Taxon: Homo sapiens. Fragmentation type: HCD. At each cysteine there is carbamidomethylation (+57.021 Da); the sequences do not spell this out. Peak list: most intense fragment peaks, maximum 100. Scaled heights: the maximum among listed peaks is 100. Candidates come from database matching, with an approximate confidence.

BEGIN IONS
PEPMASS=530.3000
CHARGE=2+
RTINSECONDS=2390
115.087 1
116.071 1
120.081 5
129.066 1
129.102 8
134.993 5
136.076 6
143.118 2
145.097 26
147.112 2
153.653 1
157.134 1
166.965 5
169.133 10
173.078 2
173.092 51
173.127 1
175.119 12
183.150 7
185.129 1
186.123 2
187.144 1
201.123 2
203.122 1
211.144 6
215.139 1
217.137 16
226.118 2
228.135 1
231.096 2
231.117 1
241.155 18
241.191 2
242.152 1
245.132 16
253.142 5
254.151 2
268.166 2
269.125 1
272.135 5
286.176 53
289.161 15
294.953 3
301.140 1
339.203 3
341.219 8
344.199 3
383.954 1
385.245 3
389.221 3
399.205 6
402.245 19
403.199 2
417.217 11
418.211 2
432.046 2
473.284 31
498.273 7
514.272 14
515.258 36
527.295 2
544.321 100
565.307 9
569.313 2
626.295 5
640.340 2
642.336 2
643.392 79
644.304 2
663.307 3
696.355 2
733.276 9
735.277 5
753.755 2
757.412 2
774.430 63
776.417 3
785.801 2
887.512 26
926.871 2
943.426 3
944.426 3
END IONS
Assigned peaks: y1 +R 175.12 | y2 +N 289.16 | y3 +I 402.25 | y4 +A 473.28 | y5 +A 544.32 | y6 +V 643.39 | y7 +M 774.43 | y8 +L 887.51 | b2 +TA 173.09 | b3 +L 286.18 | b4 +M 417.22 | y2-NH3 272.14 | y5-NH3 527.30 | b3-H2O 268.17 | b4-H2O 399.21 | b5-H2O 498.27 | b6-H2O 569.31 | a2 145.10 | a4 389.22 | int. AL-CO 157.13 | int. AL 185.13 | int. MV-CO 203.12 | int. LM-CO 217.14 | int. IN 228.14 | int. MV 231.12 | int. VAA 242.15 | int. LM 245.13 | int. LMV 344.20
Match: TALMVAAINR [90%]
Monoisotopic mass: 1058.5906 Da | Precursor error: -4.9 ppm | Intensity explained: 71% | Backbone bonds with an ion: 8 of 9 | Source protein: Mitochondrial disaggregase (CLPB, Q9H078) | Location: 169-178 | Precursor neutral mass: 1058.585 Da